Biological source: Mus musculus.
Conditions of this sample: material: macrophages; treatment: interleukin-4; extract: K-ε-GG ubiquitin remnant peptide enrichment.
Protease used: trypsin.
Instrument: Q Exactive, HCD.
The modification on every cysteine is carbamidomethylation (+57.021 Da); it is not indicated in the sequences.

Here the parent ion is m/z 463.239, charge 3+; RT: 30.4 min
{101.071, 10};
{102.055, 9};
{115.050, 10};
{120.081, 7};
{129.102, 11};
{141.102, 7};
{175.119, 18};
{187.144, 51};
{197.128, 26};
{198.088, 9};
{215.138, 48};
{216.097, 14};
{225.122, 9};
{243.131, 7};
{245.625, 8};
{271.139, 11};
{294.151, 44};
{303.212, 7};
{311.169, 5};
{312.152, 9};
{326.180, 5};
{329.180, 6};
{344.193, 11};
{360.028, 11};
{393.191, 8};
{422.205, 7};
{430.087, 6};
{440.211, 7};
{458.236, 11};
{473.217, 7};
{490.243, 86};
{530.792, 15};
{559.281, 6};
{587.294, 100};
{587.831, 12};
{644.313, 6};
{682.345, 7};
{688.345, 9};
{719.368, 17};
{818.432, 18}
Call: ELSQK(+114.04)TPPSMR - very strong
Modifications: a diglycine remnant of ubiquitin on K5; Molecular formula: C57H98N18O20S; Share of listed intensity explained: 67%; Backbone bonds with an ion: 6 of 10; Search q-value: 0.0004; Precursor neutral mass: 1386.695 Da
Explained peaks: y1 at 175.119; y3 at 393.191; y4 at 490.243; y4++ at 245.625; y5 at 587.294; y5++ at 294.151; y6 at 688.345; b2 at 243.131; y4-NH3 at 473.217; b2-H2O at 225.122; b3-H2O at 312.152; b4-H2O at 440.211; b5-H2O at 682.345; a1 at 102.055; a2 at 215.138; int(SQ-H2O) at 198.088; int(SQ) at 216.097; int(LSQ-H2O) at 311.169; int(K(+114.04)T-H2O) at 326.180; int(LSQ) at 329.180; int(K(+114.04)T) at 344.193; int(SQK(+114.04)) at 458.236; int(SQK(+114.04)T) at 559.281; immonium Q at 101.071